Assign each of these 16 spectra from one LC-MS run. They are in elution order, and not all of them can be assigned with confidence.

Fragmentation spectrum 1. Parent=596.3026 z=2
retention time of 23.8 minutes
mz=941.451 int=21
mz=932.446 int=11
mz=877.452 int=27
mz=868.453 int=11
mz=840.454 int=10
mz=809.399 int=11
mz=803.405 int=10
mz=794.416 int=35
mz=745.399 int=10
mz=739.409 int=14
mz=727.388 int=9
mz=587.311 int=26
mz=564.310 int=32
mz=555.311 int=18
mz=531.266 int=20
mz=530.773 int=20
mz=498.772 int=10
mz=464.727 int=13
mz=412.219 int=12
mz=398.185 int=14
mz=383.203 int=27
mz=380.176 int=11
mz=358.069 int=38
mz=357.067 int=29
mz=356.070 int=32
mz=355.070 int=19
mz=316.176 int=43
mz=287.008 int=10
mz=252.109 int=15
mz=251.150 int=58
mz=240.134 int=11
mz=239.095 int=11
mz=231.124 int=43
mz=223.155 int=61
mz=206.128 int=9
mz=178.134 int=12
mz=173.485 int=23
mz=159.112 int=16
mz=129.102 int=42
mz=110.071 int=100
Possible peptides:
1. HLM[+15.9949]PEGKHNL, 90%
Molecular formula: C51H82N16O15S
Calculated mass: 1190.5866 Da
Bonds covered: 3 of 9
Observed mass: 1190.591 Da
Peaks accounted for:
imm. H	110.071
a2	223.155
b2	251.150
y7	794.416
y8-CH4SO	877.452
y3	383.203
y8	941.451
b3	398.185
b8-H2O^2	464.727
int PEGK	412.219
b3-H2O	380.176
b7	809.399
b7-CH4SO	745.399

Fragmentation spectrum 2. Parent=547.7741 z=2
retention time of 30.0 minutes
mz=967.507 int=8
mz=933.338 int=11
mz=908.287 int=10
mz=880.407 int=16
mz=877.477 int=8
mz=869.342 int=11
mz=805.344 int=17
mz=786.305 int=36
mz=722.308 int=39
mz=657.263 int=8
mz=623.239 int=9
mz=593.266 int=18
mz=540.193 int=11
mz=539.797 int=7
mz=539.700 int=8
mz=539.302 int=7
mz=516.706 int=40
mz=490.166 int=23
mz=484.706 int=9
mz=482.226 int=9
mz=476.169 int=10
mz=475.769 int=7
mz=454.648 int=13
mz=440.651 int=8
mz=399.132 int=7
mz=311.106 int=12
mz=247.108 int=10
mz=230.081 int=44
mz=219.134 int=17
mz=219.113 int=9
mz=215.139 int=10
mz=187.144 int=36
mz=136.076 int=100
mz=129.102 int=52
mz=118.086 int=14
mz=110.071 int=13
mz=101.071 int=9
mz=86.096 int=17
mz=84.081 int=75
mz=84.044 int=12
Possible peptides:
1. TIM[+15.9949]KENTEL, 45%
2. TLMAAMAWTV, 15%
More than one peptide fits the precursor and some of the fragments.
Observed mass: 1093.534 Da
Peaks accounted for, assuming the first:
imm. K-NH3	84.081
a2	187.144
imm. L/I	86.096
y7	880.407
imm. E-H2O	84.044
b2	215.139
b8^2	482.226

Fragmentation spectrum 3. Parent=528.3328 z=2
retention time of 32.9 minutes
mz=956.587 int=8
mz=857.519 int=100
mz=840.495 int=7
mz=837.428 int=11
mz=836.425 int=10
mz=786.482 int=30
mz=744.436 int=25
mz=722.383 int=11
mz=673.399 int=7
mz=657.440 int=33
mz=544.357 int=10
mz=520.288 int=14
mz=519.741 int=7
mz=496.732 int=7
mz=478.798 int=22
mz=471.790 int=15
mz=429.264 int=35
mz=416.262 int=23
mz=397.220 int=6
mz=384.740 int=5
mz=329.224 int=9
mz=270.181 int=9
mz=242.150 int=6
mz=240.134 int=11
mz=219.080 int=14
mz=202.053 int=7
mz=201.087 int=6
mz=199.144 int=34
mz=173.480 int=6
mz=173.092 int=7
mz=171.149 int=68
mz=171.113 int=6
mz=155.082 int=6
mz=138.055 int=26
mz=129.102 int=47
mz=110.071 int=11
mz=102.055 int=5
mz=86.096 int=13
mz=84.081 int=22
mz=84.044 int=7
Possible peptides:
1. VVAEKIQRI, 98%
Molecular formula: C47H86N14O13
Calculated mass: 1054.6499 Da
Bonds covered: 5 of 8
Observed mass: 1054.651 Da
Peaks accounted for:
y7	857.519
a2	171.149
y7^2	429.264
b2	199.144
y5	657.440
y6	786.482
y3	416.262
y8^2	478.798
imm. K-NH3	84.081
imm. L/I	86.096
b3	270.181
y5^2	329.224
y8	956.587
int AE-CO	173.092
y7-NH3	840.495
imm. E-H2O	84.044
int IQ	242.150
int AE	201.087
int VA	171.113
imm. E	102.055

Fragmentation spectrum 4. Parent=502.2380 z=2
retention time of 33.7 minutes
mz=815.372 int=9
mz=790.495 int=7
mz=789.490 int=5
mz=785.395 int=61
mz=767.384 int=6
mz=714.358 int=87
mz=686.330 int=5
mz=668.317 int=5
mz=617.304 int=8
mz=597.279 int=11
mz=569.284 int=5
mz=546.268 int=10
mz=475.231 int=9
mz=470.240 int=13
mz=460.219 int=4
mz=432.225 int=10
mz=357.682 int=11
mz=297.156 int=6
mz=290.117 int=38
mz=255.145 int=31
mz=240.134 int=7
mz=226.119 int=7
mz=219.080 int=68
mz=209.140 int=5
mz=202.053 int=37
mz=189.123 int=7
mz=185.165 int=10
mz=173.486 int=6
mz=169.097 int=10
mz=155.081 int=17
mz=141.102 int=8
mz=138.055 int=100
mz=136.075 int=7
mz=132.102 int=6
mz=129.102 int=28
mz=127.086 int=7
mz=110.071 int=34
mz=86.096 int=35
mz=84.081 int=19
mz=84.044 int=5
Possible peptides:
1. AM[+15.9949]APAAGYHV, 99%
Molecular formula: C44H66N12O13S
Calculated mass: 1002.4593 Da
Bonds covered: 6 of 9
Observed mass: 1002.461 Da
Peaks accounted for:
y7	714.358
b2	219.080
y8	785.395
b3	290.117
imm. H	110.071
y2	255.145
b2-CH4SO	155.081
p-CH4SO^2	470.240
int PAAGYH	597.279
y7^2	357.682
y5	546.268
int AP	169.097
y4	475.231
y6	617.304
int AP-CO	141.102
imm. Y	136.075
int APA	240.134
b3-CH4SO	226.119
int PAAG	297.156
int PAAGY	460.219

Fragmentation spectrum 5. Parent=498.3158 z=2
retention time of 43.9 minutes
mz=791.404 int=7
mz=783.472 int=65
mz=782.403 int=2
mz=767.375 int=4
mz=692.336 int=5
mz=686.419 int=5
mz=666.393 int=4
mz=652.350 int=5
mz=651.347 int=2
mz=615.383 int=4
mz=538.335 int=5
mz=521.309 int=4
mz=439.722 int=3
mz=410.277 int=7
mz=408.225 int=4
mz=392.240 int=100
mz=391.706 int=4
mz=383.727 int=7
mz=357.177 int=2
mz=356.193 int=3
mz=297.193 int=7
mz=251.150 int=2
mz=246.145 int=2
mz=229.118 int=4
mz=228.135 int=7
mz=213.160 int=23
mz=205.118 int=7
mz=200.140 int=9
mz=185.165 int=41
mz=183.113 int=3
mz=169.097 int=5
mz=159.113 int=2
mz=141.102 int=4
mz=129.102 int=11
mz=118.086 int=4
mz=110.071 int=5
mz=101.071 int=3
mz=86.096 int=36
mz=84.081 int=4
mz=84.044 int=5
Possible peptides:
1. VIPAKIQQV, 99%
Molecular formula: C46H82N12O12
Calculated mass: 994.6175 Da
Bonds covered: 5 of 8
Observed mass: 994.617 Da
Peaks accounted for:
y7^2	392.240
y7	783.472
a2	185.165
imm. L/I	86.096
b2	213.160
int AK	200.140
int IPAK	410.277
y2-H2O	228.135
y7-NH3^2	383.727
int PAK	297.193
int PA	169.097
int PAKIQ	538.335
imm. Q-NH3	84.044
y6	686.419
y1	118.086
int PA-CO	141.102
int PAKIQQ	666.393
imm. K-NH3	84.081
y5	615.383
y2-NH3	229.118
imm. Q	101.071
y3-H2O	356.193
y3-NH3	357.177
y2	246.145

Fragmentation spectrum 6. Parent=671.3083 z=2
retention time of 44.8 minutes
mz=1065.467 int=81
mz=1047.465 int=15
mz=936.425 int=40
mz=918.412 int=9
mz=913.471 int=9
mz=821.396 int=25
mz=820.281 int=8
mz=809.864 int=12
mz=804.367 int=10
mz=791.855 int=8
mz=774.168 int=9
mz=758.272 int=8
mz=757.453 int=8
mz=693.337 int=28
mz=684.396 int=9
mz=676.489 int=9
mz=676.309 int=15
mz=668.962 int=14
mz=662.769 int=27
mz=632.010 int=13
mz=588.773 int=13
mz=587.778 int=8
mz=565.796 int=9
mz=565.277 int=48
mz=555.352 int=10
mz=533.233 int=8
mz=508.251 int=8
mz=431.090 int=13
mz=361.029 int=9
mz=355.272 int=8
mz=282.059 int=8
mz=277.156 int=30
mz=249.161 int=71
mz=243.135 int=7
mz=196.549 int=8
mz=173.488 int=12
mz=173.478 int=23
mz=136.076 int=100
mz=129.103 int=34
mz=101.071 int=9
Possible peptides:
1. YLEDQQGGREF, 99%
Molecular formula: C58H84N16O21
Calculated mass: 1340.5997 Da
Bonds covered: 7 of 10
Observed mass: 1340.602 Da
Peaks accounted for:
imm. Y	136.076
y9	1065.467
a2	249.161
y5	565.277
y8	936.425
b2	277.156
y6	693.337
y7	821.396
y9-H2O	1047.465
y6-NH3	676.309
b10^2	588.773
y7-NH3	804.367
imm. Q	101.071
y8-H2O	918.412
y4	508.251
y9^2	533.233
int LE	243.135

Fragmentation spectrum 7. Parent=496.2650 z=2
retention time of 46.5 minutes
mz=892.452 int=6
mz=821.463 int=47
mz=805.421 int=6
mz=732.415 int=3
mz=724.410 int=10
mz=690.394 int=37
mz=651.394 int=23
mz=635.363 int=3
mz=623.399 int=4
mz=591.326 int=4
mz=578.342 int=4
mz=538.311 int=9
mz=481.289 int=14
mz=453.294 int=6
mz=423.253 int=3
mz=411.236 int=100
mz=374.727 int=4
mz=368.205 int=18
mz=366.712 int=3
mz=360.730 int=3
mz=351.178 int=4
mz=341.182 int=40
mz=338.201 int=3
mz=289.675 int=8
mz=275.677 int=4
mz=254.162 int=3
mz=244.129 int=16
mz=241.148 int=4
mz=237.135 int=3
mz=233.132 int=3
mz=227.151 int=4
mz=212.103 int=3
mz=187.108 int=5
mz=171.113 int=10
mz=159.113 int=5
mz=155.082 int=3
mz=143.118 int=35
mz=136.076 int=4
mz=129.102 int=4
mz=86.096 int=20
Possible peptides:
1. VSDPRVYGV, 90%
Molecular formula: C44H70N12O14
Calculated mass: 990.5134 Da
Bonds covered: 3 of 8
Observed mass: 990.515 Da
Peaks accounted for:
y6	690.394
y7	805.421
y8	892.452
b2	187.108
a2	159.113
imm. Y	136.076
Another precursor seems to contribute: GLPNRLPPGA (2+), giving b2 171.113, y3 244.129, y4 341.182, b5 538.311, b6 651.394, y7 724.410, y8 821.463

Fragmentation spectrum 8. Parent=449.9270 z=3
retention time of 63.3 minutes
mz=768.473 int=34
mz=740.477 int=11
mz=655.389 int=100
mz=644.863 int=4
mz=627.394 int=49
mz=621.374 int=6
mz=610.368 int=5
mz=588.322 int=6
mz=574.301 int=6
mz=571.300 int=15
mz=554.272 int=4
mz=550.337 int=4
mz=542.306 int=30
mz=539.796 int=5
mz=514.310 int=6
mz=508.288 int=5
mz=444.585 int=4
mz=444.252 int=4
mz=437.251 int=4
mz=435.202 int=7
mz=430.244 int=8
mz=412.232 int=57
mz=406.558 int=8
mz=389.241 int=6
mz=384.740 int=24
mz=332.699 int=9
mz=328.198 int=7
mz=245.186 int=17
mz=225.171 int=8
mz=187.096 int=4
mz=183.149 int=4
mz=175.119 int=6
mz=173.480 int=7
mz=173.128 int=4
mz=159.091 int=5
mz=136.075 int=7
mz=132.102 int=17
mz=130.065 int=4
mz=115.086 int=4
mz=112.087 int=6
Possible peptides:
1. RLWDRAYVRL, 90%
Molecular formula: C62H98N20O14
Calculated mass: 1346.7571 Da
Bonds covered: 5 of 9
Observed mass: 1346.759 Da
Peaks accounted for:
y1	132.102
b4	571.300
imm. Y	136.075
imm. R-NH3	112.087
y6^2	389.241
y5	621.374
y8^2	539.796
imm. W	159.091
b4-NH3	554.272
p-NH3^3 iso1	444.585
y4	550.337
p-NH3^3	444.252

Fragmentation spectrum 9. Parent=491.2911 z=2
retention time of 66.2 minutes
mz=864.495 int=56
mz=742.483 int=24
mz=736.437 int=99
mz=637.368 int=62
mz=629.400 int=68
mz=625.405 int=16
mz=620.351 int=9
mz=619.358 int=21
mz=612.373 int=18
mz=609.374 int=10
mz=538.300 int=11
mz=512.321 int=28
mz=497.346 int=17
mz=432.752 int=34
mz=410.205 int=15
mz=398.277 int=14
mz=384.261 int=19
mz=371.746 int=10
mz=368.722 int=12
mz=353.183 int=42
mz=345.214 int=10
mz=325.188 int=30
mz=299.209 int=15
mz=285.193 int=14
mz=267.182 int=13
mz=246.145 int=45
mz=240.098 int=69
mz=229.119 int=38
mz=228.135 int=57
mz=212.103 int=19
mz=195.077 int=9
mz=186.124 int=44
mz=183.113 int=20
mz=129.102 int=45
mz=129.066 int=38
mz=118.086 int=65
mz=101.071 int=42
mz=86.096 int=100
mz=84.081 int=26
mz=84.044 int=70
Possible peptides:
1. [-17.0265]-QQIGKVVQV, 99%
Molecular formula: C44H76N12O13
Calculated mass: 980.5655 Da
Bonds covered: 7 of 8
Observed mass: 980.568 Da
Peaks accounted for:
imm. L/I	86.096
b7	736.437
a1	84.044
b2	240.098
y6	629.400
y1	118.086
b6	637.368
y2-H2O	228.135
b8	864.495
y2	246.145
int GK	186.124
b3	353.183
imm. Q	101.071
y2-NH3	229.119
b8^2	432.752
a3	325.188
imm. K-NH3	84.081
y7	742.483
b6-H2O	619.358
a2	212.103
int GKVV	384.261
y6-NH3	612.373
int IGK	299.209
b4	410.205
int GKV	285.193
int IGKV	398.277
b7^2	368.722
b5	538.300
y7^2	371.746
y3	345.214
a6	609.374

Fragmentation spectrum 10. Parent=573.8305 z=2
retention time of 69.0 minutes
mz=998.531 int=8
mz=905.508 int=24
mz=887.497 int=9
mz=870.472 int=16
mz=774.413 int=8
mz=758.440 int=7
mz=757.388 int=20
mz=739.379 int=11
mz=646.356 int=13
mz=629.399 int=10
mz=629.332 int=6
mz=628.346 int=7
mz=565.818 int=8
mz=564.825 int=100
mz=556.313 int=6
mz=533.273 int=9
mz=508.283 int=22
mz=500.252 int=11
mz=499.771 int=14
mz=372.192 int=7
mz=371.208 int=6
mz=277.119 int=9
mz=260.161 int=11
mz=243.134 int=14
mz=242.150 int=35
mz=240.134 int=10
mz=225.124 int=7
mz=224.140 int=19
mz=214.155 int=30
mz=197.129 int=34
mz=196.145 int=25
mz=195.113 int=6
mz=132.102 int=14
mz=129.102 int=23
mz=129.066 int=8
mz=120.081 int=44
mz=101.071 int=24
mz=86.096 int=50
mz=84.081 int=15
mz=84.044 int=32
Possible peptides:
1. QLFEKQLQL, 99%
Molecular formula: C53H87N13O15
Calculated mass: 1145.6445 Da
Bonds covered: 7 of 8
Observed mass: 1145.646 Da
Peaks accounted for:
p-H2O^2	564.825
imm. L/I	86.096
imm. F	120.081
b2	242.150
imm. E-H2O	84.044
a2	214.155
y7	905.508
a1	101.071
b8^2	508.283
b6-NH3	757.388
b2-H2O	224.140
b7-NH3	870.472
imm. K-NH3	84.081
b8-NH3^2	499.771
y2-NH3	243.134
y1	132.102
b5	646.356
y2	260.161
b4-H2O	500.252
y5	629.399
b7	887.497
int FE	277.119
int FEKQ	533.273
b6	774.413
b8-NH3	998.531
y6	758.440
b2-NH3	225.124
b3-NH3	372.192
b5-H2O	628.346
b5-NH3	629.332
b3-H2O	371.208

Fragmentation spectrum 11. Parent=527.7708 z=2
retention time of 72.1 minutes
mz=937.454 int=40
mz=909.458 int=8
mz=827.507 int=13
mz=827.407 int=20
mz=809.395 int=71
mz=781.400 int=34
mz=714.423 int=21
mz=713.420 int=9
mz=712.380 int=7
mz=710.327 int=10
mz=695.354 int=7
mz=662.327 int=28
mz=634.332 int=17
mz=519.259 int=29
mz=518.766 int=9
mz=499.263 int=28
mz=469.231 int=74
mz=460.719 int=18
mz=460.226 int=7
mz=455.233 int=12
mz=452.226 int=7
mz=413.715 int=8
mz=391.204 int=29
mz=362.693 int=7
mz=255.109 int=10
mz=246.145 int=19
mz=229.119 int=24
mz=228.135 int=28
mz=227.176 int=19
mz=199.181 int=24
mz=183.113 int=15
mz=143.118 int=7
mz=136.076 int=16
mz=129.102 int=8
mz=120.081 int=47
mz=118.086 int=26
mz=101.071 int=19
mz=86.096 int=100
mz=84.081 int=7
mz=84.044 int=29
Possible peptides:
1. GGLDRYFQV, 99%
Molecular formula: C48H71N13O14
Calculated mass: 1053.5243 Da
Bonds covered: 6 of 8
Observed mass: 1053.527 Da
Peaks accounted for:
imm. L/I	86.096
b8^2	469.231
b7	809.395
imm. F	120.081
b8	937.454
a7	781.400
imm. Q-NH3	84.044
p-NH3^2	519.259
b5	499.263
b3	228.135
b6	662.327
y1	118.086
y2-NH3	229.119
y6	827.407
y2	246.145
imm. Q	101.071
b8-NH3^2	460.719
a6	634.332
imm. Y	136.076
p-H2O^2	518.766
a8	909.458
y5	712.380
b8-H2O^2	460.226
y5-NH3	695.354

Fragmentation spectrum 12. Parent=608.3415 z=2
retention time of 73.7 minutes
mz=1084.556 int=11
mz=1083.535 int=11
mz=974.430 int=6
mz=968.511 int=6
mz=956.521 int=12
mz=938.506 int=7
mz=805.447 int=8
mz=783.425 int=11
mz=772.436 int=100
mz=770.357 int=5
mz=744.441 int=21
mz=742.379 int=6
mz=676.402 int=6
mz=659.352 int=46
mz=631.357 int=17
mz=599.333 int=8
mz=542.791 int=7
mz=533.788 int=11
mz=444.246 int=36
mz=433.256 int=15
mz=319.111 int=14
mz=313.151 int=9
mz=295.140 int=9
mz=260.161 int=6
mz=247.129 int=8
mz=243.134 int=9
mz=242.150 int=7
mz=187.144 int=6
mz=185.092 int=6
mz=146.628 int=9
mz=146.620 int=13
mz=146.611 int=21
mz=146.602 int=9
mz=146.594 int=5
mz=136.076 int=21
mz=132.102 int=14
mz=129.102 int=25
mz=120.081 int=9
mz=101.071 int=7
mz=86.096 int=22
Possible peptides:
1. RLYPELPSQL, 99%
Molecular formula: C56H90N14O16
Calculated mass: 1214.6659 Da
Bonds covered: 5 of 9
Observed mass: 1214.668 Da
Peaks accounted for:
b6	772.436
b5	659.352
y4	444.246
imm. L/I	86.096
imm. Y	136.076
a6	744.441
a5	631.357
b3	433.256
y1	132.102
b8	956.521
y7	783.425
b9-H2O^2	533.788
int PSQ	313.151
int PSQ-H2O	295.140
y2-NH3	243.134
p-H2O^2	599.333
y2-H2O	242.150
b9^2	542.791
imm. Q	101.071
b8-H2O	938.506
y2	260.161
int PS	185.092
Another precursor seems to contribute: KLYTGLEYDL (2+), giving y2 247.129, b6 676.402, b7 805.447, b8 968.511, b9 1083.535

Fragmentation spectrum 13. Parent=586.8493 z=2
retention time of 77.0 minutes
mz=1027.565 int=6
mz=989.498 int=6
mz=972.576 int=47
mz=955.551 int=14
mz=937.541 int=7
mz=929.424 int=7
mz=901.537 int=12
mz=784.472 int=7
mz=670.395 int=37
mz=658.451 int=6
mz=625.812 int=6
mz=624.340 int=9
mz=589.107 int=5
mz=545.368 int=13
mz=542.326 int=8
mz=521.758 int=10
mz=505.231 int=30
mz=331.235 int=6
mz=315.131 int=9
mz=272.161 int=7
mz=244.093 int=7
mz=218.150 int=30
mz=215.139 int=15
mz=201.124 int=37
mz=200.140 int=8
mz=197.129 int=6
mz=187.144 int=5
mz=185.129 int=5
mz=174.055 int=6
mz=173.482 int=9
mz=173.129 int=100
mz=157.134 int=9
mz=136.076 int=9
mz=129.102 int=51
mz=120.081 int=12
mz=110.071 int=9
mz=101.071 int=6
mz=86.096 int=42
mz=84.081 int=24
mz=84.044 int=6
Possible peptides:
1. SIADQITLLKA, 99%
Molecular formula: C52H93N13O17
Calculated mass: 1171.6812 Da
Bonds covered: 7 of 10
Observed mass: 1171.684 Da
Peaks accounted for:
a2	173.129
y9	972.576
imm. L/I	86.096
b2	201.124
y2	218.150
imm. K-NH3	84.081
int IT	215.139
b9	955.551
y5	545.368
y8	901.537
int ADQ	315.131
int IA-CO	157.134
b10^2	542.326
y2-H2O	200.140
int DQ	244.093
b9-H2O	937.541
b3	272.161
int IT-H2O	197.129
imm. Q	101.071
imm. Q-NH3	84.044
y6	658.451
y3	331.235
int IA	185.129
int IT-CO	187.144

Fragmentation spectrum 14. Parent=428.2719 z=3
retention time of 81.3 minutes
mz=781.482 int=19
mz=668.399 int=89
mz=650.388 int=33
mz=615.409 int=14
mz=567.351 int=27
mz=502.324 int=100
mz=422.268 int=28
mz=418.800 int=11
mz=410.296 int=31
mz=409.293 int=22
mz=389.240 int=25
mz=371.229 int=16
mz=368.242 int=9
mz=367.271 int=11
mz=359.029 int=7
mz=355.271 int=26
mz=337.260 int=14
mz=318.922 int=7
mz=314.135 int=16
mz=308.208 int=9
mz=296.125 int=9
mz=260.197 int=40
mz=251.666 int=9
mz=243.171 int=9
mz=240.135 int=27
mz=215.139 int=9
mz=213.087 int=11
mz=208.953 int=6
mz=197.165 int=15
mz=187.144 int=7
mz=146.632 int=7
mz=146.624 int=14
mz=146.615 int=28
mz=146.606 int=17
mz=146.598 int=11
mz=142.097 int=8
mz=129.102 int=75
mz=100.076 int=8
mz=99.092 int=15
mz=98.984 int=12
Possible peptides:
1. KLLPDTILEKL, 99%
Molecular formula: C60H107N13O17
Calculated mass: 1281.7908 Da
Bonds covered: 6 of 10
Observed mass: 1281.794 Da
Peaks accounted for:
y4	502.324
b6	668.399
y2	260.197
b6-H2O	650.388
p-H2O^3	422.268
b5	567.351
b3	355.271
y3	389.240
b7	781.482
int PDT	314.135
y3-H2O	371.229
y5	615.409
b3-H2O	337.260
int PD	213.087
y2-NH3	243.171
y4^2	251.666
y5^2	308.208
int PDT-H2O	296.125
int TI	215.139
int TI-CO	187.144

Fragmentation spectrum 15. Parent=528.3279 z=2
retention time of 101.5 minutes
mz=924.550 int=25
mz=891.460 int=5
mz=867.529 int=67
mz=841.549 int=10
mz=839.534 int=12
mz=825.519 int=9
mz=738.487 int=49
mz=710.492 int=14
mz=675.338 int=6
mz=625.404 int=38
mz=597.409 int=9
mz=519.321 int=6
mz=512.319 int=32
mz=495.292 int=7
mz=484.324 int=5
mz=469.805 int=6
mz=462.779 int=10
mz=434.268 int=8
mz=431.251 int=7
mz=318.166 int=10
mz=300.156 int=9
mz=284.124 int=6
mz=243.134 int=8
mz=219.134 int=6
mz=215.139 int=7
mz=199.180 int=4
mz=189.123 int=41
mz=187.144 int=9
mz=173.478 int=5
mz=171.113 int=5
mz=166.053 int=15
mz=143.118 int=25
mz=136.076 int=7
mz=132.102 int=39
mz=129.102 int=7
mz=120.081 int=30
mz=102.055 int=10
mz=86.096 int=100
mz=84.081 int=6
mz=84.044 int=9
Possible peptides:
1. RLLEILEGL, 99%
Molecular formula: C48H86N12O14
Calculated mass: 1054.6386 Da
Bonds covered: 5 of 8
Observed mass: 1054.641 Da
Peaks accounted for:
imm. L/I	86.096
b7	867.529
b6	738.487
y2	189.123
y1	132.102
b5	625.404
b4	512.319
b8	924.550
a6	710.492
a7	839.534
y3	318.166
imm. E	102.055
b8^2	462.779
a5	597.409
y3-H2O	300.156
imm. E-H2O	84.044
b7^2	434.268
int LE	243.134
int LE-CO	215.139
b4-NH3	495.292
y4	431.251
p-H2O^2	519.321
a4	484.324
y2-H2O	171.113

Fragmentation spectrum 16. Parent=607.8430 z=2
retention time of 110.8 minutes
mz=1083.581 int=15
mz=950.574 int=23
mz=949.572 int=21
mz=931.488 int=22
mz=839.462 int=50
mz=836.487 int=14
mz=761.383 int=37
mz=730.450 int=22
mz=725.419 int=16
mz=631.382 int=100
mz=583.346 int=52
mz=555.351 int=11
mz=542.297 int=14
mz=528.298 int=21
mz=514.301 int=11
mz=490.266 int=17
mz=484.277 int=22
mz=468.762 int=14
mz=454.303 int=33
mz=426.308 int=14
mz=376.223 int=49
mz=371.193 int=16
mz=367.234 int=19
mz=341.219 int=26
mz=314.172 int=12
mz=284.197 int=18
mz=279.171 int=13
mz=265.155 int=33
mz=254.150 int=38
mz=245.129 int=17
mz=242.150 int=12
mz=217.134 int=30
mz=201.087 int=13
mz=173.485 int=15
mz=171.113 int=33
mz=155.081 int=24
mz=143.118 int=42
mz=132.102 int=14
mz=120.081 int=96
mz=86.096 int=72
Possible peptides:
1. GLIGIGDVNPFL, 99%
Molecular formula: C57H91N13O16
Calculated mass: 1213.6707 Da
Bonds covered: 8 of 11
Observed mass: 1213.671 Da
Peaks accounted for:
imm. F	120.081
imm. L/I	86.096
b9	839.462
y3	376.223
a2	143.118
y7	761.383
b5	454.303
b2	171.113
int PF-CO	217.134
b4	341.219
y9	931.488
b3	284.197
y4	490.266
int PF	245.129
b8	725.419
b11	1083.581
a5	426.308
y1	132.102
y2	279.171
Another precursor seems to contribute: GIAELVPGVLFV (2+), giving b3 242.150, y2 265.155, b4 371.193, b5 484.277, b6 583.346, y6 631.382, y7 730.450, b9 836.487, b10 949.572

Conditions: Organism of origin: Homo sapiens. The study characterises the HLA class I immunopeptidome of an Ewing sarcoma cell line expressing HLA-A*02:01 to find presented epitopes of the tumour-associated antigen LOXHD1. Cells were analysed before and after interferon gamma exposure, and the eluted peptides were fractionated into pools before LC-MS. Recorded for this sample: run type: fraction series; strain: SK-N-MC expressing HLA-A*02:01; material: cells; health: Ewing sarcoma; treatment: interferon gamma; dose: 100 IU/mL; time: 24 h; extract: HLA class I peptides (bb7.2 immunoprecipitation); fraction: 4. The experiment did not involve protease digestion of the sample. Instrument and fragmentation method: Orbitrap Fusion, HCD.